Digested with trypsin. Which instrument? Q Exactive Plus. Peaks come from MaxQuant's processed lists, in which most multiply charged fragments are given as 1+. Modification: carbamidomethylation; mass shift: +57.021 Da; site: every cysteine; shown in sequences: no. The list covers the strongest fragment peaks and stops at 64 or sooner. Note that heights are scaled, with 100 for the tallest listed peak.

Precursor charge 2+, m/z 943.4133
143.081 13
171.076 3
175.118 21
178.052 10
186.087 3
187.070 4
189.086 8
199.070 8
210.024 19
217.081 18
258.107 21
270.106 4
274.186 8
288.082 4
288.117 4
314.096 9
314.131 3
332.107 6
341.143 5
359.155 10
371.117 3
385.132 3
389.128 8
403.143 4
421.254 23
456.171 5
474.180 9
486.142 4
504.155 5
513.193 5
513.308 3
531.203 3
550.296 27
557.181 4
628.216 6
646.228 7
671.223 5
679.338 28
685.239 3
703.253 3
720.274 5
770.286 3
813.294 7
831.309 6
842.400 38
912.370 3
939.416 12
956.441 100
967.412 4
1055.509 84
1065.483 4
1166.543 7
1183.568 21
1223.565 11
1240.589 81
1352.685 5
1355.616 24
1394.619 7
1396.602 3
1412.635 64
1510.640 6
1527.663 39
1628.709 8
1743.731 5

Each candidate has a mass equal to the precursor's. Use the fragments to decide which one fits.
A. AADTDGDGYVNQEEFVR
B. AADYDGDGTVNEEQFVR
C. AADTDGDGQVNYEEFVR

Best fit: C
The b and y ion matches total 19 for A, 7 for B and 23 for C.

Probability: 0.99
Fragment assignments: 175.118 (y1) | 274.186 (y2) | 421.254 (y3) | 550.296 (y4) | 679.338 (y5) | 842.400 (y6) | 956.441 (y7) | 1055.509 (y8) | 1183.568 (y9) | 1240.589 (y10) | 1355.616 (y11) | 1412.635 (y12) | 1527.663 (y13) | 1628.709 (y14) | 1743.731 (y15) | 143.081 (b2) | 258.107 (b3) | 359.155 (b4) | 474.180 (b5) | 531.203 (b6) | 646.228 (b7) | 703.253 (b8) | 831.309 (b9) | 939.416 (y7-NH3) | 1166.543 (y9-NH3) | 1223.565 (y10-NH3) | 1394.619 (y12-H2O) | 1510.640 (y13-NH3) | 341.143 (b4-H2O) | 456.171 (b5-H2O) | 513.193 (b6-H2O) | 628.216 (b7-H2O) | 685.239 (b8-H2O) | 813.294 (b9-H2O) | 912.370 (b10-H2O) | 186.087 (int(GQ)) | 187.070 (int(AD)) | 189.086 (int(DT-CO)) | 199.070 (int(DT-H2O)) | 217.081 (int(DT)) | 270.106 (int(ADT-H2O)) | 288.082 (int(DGD)) | 288.117 (int(ADT)) | 314.096 (int(DTD-H2O)) | 332.107 (int(DTD)) | 389.128 (int(DTDG)) | 403.143 (int(ADTD))